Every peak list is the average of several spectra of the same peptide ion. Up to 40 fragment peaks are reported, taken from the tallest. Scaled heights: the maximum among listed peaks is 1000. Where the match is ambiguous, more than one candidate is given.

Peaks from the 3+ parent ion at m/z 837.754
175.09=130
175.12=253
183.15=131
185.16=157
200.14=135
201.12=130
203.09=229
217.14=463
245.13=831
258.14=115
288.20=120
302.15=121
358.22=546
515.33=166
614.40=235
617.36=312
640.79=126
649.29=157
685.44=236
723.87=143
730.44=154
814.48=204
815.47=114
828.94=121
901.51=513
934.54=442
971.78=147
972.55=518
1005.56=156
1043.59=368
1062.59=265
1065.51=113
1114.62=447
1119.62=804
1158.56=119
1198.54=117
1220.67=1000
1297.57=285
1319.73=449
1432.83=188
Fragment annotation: 175.12 is y1 +R, 288.20 is y2 +L, 515.33 is y4 +NL, 614.40 is y5 +V, 685.44 is y6 +A, 814.48 is y7 +E, 901.51 is y8 +S, 972.55 is y9 +A, 1043.59 is y10 +A, 1114.62 is y11 +A, 258.14 is b3 +GVT, 640.79 is b13-H2O^2+
Candidate: GVTPVHF(deam)DSANDGVAAASEAVNLLR, 0.90
PTMs: deamidation on F7
Calculated monoisotopic mass: 2510.2401 Da
Intensity explained: 29%
Bond coverage: 11 of 24

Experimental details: The origin of the sample is Escherichia coli. Fragmentation technique: HCD.